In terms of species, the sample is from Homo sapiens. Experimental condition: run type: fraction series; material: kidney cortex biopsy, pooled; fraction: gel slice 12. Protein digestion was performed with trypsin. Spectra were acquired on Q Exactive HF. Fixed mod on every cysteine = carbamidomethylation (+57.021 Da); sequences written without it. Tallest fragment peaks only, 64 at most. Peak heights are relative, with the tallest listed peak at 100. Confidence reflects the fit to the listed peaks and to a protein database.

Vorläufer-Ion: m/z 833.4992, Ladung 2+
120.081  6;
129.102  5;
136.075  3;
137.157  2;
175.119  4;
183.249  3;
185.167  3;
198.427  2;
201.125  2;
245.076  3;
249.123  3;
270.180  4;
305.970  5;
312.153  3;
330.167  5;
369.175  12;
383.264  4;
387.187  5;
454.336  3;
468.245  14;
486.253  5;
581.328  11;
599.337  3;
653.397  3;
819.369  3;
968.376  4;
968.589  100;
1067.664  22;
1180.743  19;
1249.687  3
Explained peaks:
m/z 175.12: y1
m/z 270.18: internal-LGV
m/z 312.15: b3-H2O
m/z 330.17: b3
m/z 369.18: b4-H2O
m/z 383.26: internal-LGVL
m/z 387.19: b4
m/z 468.25: b5-H2O
m/z 486.25: b5
m/z 581.33: b6-H2O
m/z 599.34: b6
m/z 968.59: y10
m/z 1067.66: y11
m/z 1180.74: y12
Putative peptide: SELGVLVPGTGLAAILR
Posterior probability: 90%
Mods: none; Chemical formula: C75H132N20O22; Theoretical neutral mass: 1664.9825 Da; Intensity explained: 80%; Taxon: Homo sapiens; Measured neutral mass: 1664.984 Da